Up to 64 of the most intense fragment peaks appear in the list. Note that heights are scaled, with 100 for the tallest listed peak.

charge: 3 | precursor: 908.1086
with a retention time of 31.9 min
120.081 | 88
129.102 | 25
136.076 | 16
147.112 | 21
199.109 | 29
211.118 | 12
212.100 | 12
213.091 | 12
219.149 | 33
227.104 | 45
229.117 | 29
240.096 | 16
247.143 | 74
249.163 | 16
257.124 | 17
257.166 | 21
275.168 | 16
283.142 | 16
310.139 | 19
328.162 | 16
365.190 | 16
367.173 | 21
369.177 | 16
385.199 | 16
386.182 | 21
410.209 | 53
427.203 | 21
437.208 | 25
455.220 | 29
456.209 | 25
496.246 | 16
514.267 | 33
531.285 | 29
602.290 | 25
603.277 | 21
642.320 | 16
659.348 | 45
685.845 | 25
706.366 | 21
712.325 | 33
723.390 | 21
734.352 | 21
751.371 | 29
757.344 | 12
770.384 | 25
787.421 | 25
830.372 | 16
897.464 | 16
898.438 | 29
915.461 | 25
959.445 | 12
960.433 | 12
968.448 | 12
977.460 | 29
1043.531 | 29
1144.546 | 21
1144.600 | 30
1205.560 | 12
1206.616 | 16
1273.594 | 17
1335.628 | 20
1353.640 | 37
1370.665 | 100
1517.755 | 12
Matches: {"VFYLGGNPEVEFPETQQQQQQQK": "confident"}
Molecular formula: C121H180N32O40
Theoretical neutral mass: 2721.3035 Da
Intensity explained: 67%
Bond coverage: 14 of 22
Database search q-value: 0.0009
Protein: Legumin J-like (LOC101501269, A0A1S2XVG1)
Location: 177-199
Taxon: Cicer arietinum
Precursor neutral mass: 2721.304 Da
Ions assigned:
120.081	immonium F
129.102	y(1)-H2O
136.076	immonium Y
147.112	y(1)
199.109	internal PE-CO
219.149	a(2)
227.104	internal PE
229.117	internal EV
247.143	b(2)
257.124	internal QQ
275.168	y(2)
410.209	b(3)
456.209	internal PETQ
514.267	y(4)-NH3
531.285	y(4)
642.320	y(5)-NH3
659.348	y(5)
685.845	y(11)++
712.325	internal PETQQQ
734.352	b(7)-NH3
751.371	b(7)
770.384	y(6)-NH3
787.421	y(6)
898.438	y(7)-NH3
915.461	y(7)
959.445	b(9)-H2O
960.433	b(9)-NH3
977.460	b(9)
1043.531	y(8)
1205.560	b(11)
1273.594	y(10)
1335.628	b(12)-NH3
1353.640	y(11)-NH3
1370.665	y(11)
1517.755	y(12)

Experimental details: Species sampled: Cicer arietinum. Phosphoproteome study of chickpea seeds across three sequential developmental phases (nutrient synthesis, accumulation and utilization), spanning the photoheterotrophic developing seed to mature and germinating seeds. TiO2-enriched phosphopeptides from each phase were analysed in triplicate. Experimental condition: material: seed; extract: TiO2 phosphopeptide enrichment. Proteins were proteolysed with trypsin. These spectra were measured on TripleTOF 6600.